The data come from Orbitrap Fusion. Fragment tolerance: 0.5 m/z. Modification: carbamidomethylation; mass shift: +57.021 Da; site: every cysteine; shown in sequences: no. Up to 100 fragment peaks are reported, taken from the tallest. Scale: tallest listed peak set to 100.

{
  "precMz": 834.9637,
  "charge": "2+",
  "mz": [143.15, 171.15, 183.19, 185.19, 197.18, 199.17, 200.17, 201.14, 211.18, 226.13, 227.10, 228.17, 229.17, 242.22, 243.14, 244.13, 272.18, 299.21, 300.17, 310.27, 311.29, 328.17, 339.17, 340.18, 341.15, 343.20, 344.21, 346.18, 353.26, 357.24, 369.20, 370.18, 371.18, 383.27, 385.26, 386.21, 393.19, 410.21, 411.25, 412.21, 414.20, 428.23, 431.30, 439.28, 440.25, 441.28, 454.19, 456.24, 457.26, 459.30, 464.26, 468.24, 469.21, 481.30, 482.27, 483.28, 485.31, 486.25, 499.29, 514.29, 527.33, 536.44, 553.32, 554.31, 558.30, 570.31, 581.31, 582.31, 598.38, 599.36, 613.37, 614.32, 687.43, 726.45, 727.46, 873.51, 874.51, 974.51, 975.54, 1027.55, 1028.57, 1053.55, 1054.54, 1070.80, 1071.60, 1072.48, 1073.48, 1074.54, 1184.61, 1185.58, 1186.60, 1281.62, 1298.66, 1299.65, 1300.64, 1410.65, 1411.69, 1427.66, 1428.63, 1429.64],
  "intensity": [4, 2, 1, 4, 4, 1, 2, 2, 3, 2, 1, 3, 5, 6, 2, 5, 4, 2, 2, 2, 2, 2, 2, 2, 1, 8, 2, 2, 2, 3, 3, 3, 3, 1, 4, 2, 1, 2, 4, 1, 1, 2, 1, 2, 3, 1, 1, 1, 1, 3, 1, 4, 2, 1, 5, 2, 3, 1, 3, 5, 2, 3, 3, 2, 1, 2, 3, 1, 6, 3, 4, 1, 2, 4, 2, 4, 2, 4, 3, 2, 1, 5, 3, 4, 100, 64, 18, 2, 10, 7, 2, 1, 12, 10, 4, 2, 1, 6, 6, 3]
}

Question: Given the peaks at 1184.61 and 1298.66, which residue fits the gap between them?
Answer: The two peaks differ by 114.05; this matches asparagine (N), residue mass 114.04.

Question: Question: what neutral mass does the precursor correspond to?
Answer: Take the m/z, subtract 1.00728, multiply what remains by 2, and you get 1667.913 Da.

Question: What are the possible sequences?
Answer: AAVENLPTFLVELSR[Label:13C(6)15N(4)]
Posterior probability: 0.99

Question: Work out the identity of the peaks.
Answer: b2 143.15, y1 185.19, b3 242.22, y2 272.18, a4 343.20, b4 371.18, y3 385.26, b5-NH3 468.24, b5 485.31, b5 M+1 486.25, y4 514.29, y9^2+ 536.44, b6-NH3 581.31, b6-NH3 M+1 582.31, b6 598.38, b6 M+1 599.36, y5 613.37, y5 M+1 614.32, y6 726.45, y6 M+1 727.46, y7 873.51, y7 M+1 874.51, y8 974.51, y8 M+1 975.54, y9-H2O 1053.55, y9 1071.60, y9 M+1 1072.48, y10 1184.61, y10 M+1 1185.58, y11 1298.66, y11 M+1 1299.65, y12 1427.66, y12 M+1 1428.63

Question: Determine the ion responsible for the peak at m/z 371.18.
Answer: Peak m/z 371.18 -> b4: the first 4 residues (AAVE), charge 1+.

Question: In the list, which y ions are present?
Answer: y1, y2, y3, y4, y5, y6, y7, y8, y9, y10, y11 and y12.

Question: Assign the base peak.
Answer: mz=1071.60; ion=y9; description=the last 9 residues (PTFLVELSR), charge 1+